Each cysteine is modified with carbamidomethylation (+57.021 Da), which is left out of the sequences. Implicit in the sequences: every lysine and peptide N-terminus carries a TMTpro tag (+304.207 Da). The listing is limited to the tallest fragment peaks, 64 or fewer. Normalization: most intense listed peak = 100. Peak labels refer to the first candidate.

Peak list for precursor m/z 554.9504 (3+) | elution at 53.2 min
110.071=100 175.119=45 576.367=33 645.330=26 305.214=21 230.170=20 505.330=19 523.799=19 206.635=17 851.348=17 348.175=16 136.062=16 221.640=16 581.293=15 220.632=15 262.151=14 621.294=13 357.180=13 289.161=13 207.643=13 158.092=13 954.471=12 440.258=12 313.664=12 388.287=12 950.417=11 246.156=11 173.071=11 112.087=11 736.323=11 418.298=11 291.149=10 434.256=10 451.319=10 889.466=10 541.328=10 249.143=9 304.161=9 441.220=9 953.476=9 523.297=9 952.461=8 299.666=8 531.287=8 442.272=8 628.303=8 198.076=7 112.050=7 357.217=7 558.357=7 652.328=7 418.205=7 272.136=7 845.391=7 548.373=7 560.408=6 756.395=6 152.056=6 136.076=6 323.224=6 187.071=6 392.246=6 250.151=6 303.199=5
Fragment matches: Imm-H (110.071), Imm-R-NH3 (112.087), y1-NH3 (158.092), y1 (175.119), y2 (262.151), intact tag (305.214), b4²⁺ (357.217), b1 (418.298), b2 (505.330), a3 (548.373), b3-H2O (558.357), b3 (576.367), y6 (621.294), y7 (736.323), y8 (851.348), y9 (950.417)
Sequences that fit:
- LSAHVDDSGSQSR (99%)
PTMs: only the fixed ones
Calculated mass: 1661.8294 Da
Precursor mass error: +0.0 ppm
Share of listed intensity explained: 41%
Bond coverage: 9 of 12
Protein's organism: Homo sapiens
Neutral mass: 1661.829 Da
Order taken from the database: S8-Q11

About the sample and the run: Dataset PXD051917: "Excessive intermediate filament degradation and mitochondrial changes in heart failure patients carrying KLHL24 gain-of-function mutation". Biological source: Homo sapiens. The protease used was trypsin. Fragmentation by HCD; spectra measured on Orbitrap Exploris 480.